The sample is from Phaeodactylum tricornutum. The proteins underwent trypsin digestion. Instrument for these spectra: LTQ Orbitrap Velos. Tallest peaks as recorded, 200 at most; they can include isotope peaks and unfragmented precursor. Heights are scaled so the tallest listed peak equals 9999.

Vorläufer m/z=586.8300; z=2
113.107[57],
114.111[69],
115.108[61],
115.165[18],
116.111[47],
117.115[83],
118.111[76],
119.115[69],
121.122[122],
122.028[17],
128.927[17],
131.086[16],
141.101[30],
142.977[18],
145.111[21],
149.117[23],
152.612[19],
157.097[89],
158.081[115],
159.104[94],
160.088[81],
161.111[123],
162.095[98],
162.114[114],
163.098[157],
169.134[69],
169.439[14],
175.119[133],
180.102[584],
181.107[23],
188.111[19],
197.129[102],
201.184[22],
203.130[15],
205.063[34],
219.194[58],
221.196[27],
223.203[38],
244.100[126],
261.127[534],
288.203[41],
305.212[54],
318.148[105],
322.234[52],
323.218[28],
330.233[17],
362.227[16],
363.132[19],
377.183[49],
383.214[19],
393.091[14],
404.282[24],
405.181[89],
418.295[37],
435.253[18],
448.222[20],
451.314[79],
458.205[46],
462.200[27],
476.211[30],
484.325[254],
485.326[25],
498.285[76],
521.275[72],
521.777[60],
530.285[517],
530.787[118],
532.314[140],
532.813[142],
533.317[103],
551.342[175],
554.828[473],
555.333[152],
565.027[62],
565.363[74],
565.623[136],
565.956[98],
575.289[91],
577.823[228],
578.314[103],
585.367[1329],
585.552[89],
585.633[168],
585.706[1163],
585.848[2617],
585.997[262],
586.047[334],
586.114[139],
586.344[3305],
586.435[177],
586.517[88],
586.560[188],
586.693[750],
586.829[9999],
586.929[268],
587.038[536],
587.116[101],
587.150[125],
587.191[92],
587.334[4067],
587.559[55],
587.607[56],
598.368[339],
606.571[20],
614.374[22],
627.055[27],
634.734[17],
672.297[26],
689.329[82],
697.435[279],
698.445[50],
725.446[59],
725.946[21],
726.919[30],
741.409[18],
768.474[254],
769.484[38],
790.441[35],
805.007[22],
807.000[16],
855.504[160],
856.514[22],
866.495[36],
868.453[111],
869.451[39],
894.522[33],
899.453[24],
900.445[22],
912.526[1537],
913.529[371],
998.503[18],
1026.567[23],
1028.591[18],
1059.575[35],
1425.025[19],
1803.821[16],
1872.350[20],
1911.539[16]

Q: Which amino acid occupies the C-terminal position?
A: R, that is, arginine.

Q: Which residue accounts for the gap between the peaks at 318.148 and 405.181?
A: Taking the difference yields 87.033, in agreement with serine (S), residue mass 87.032.

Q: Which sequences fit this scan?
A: LM(ox)GSAVNPVLR (confidence 99%)

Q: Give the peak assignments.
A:
  586.83 precursor++
  912.53 y9+
  261.13 b2+
  530.29 y10++
  554.83 precursor-CH4SO++
  913.53 y9+ M+1
  598.37 y5+
  697.44 y6+
  484.33 y4+
  768.47 y7+
  577.82 precursor-H2O++
  855.50 y8+
  555.33 precursor-CH4SO++ M+1
  175.12 y1+
  121.12 reporter
  530.79 y10++ M+1
  318.15 b3+
  578.31 precursor-NH3++
  197.13 b2-CH4SO+
  575.29 b6+
  405.18 b4+
  117.12 reporter
  689.33 b7+
  118.11 reporter
  498.29 y10-CH4SO++
  521.28 y10-H2O++
  114.11 reporter
  119.12 reporter
  115.11 reporter
  521.78 y10-H2O++ M+1
  113.11 reporter
  377.18 a4+
  116.11 reporter
  458.21 b5-H2O+
  288.20 y2+
  769.48 y7+ M+1
  205.06 int M(ox)G
  894.52 y9-H2O+
  672.30 b7-NH3+
  485.33 y4+ M+1
  856.51 y8+ M+1
  363.13 int M(ox)GSA

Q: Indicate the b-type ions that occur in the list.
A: b2, b3, b4, b6 and b7.